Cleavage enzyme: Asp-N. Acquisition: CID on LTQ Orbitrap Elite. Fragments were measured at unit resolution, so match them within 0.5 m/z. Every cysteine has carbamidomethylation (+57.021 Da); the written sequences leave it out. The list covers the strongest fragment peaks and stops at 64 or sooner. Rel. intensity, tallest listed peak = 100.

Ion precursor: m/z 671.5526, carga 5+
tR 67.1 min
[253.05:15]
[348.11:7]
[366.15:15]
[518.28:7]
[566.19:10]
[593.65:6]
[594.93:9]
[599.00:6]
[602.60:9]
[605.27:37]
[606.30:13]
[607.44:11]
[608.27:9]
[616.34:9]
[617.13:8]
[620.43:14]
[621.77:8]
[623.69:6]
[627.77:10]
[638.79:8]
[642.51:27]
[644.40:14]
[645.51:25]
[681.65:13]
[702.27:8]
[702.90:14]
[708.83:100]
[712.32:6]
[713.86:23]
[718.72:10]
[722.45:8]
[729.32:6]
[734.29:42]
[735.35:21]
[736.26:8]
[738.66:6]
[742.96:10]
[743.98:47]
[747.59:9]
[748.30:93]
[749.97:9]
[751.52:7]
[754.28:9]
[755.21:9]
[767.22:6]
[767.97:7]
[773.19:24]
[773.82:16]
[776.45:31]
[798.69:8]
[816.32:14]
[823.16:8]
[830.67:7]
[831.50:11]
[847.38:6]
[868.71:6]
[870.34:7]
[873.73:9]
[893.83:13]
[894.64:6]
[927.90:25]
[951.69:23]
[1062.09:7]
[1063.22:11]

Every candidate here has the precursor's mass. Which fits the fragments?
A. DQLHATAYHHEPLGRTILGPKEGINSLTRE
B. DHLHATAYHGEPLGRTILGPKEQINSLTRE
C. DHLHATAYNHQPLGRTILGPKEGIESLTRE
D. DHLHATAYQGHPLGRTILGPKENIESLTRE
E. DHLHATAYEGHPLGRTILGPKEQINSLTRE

Final answer: D, DHLHATAYQGHPLGRTILGPKENIESLTRE.

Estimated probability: 99%
Annotated peaks: y19^3 = 708.83, y6 = 734.29, y5 = 605.27, y21^3 = 773.19, y6+i = 735.35, b2 = 253.05, b3 = 366.15, y5+i = 606.30, b11^2 = 616.34, y20^3 = 754.28, b14^2 = 749.97, y19^2 = 1062.09, b3-H2O = 348.11, y4 = 518.28, y7 = 847.38